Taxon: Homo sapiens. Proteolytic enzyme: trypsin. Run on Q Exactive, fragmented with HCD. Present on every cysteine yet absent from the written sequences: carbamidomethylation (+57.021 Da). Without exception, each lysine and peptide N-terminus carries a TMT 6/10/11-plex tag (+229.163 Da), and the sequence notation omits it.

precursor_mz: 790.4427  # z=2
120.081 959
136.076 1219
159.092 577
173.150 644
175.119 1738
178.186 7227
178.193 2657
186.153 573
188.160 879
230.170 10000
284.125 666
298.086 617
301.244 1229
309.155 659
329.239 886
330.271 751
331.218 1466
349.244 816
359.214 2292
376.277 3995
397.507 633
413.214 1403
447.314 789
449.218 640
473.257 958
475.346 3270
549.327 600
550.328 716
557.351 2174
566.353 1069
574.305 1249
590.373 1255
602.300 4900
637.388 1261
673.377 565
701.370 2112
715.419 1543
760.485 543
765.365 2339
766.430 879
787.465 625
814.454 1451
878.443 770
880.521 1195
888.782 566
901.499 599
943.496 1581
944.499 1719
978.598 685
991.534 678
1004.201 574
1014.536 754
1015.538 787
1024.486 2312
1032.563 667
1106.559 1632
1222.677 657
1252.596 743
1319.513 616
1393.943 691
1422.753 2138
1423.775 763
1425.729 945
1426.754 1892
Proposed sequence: ENEVLEAW(+3.99)K (0.90)
Mods: oxidation to kynurenine on W8; Formula: C65[13C]8H116N14[15N]2O22; Precursor mass error: +3.1 ppm; Matched intensity: 41%; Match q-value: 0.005; Protein: Spectrin beta chain, non-erythrocytic 1 (SPTBN1, Q01082); Protein positions: 1886-1894; Protein's organism: Homo sapiens; Stretches of unproven order: none
Ions assigned:
159.092 imm W
230.170 whole tag
331.218 a1
359.214 b1
376.277 y1
473.257 b2
549.327 y2-17
566.353 y2
574.305 a3
602.300 b3
637.388 y3
673.377 a4
701.370 b4
766.430 y4
814.454 b5
943.496 b6
944.499 b6 isotope
1014.536 b7
1015.538 b7 isotope